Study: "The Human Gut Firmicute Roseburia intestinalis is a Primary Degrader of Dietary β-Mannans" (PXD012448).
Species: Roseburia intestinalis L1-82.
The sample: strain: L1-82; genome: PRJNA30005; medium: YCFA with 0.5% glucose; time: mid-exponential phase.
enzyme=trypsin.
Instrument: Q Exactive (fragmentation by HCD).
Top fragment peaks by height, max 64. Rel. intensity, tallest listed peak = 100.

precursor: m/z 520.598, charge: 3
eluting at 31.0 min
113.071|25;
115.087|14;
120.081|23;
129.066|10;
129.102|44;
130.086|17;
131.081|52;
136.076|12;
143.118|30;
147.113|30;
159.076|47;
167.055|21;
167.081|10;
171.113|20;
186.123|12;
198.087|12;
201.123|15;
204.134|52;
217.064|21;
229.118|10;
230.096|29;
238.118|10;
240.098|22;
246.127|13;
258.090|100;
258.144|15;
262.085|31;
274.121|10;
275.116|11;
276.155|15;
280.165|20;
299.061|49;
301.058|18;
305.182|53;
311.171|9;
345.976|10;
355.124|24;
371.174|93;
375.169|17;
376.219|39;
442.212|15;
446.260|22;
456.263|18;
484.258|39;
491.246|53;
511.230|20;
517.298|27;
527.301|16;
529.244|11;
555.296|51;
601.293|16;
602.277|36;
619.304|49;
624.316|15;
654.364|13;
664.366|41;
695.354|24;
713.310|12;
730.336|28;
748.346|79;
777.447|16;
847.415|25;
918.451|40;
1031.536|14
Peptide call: GTPC(+57.02)LIAVEQDATGK - 0.99
Modified residues: carbamidomethylation on C4
Molecular formula: C65H110N18O24S
Calculated mass: 1558.7661 Da
Share of listed intensity explained: 68%
Cleavages seen: 11 of 14
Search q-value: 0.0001
Protein match: Ketol-acid reductoisomerase (NADP(+)) (ilvC, C7GFH3)
Taxon: Roseburia intestinalis
Measured neutral mass: 1558.772 Da
Ions assigned:
113.071|25 ?;
115.087|14 ?;
120.081|23 ?;
129.066|10 ?;
129.102|44 y1-H2O;
130.086|17 y1-NH3;
131.081|52 a2;
136.076|12 ?;
143.118|30 int AV-CO;
147.113|30 y1;
159.076|47 b2;
167.055|21 ?;
167.081|10 ?;
171.113|20 int AV;
186.123|12 y2-H2O;
198.087|12 ?;
201.123|15 int VE-CO;
204.134|52 y2;
217.064|21 ?;
229.118|10 int VE;
230.096|29 int PC(+57.02)-CO;
238.118|10 b3-H2O;
240.098|22 ?;
246.127|13 y5^2;
258.090|100 int PC(+57.02);
258.144|15 ?;
262.085|31 ?;
274.121|10 int C(+57.02)L;
275.116|11 ?;
276.155|15 ?;
280.165|20 ?;
299.061|49 ?;
301.058|18 ?;
305.182|53 y3;
311.171|9 ?;
345.976|10 ?;
355.124|24 ?;
371.174|93 int PC(+57.02)L;
375.169|17 ?;
376.219|39 y4;
442.212|15 ?;
446.260|22 ?;
456.263|18 ?;
484.258|39 int PC(+57.02)LI;
491.246|53 y5;
511.230|20 b5-H2O;
517.298|27 ?;
527.301|16 ?;
529.244|11 b5;
555.296|51 int PC(+57.02)LIA;
601.293|16 y6-H2O;
602.277|36 y6-NH3;
619.304|49 y6;
624.316|15 b6-H2O;
654.364|13 int PC(+57.02)LIAV;
664.366|41 ?;
695.354|24 b7-H2O;
713.310|12 ?;
730.336|28 y7-H2O;
748.346|79 y7;
777.447|16 ?;
847.415|25 y8;
918.451|40 y9;
1031.536|14 y10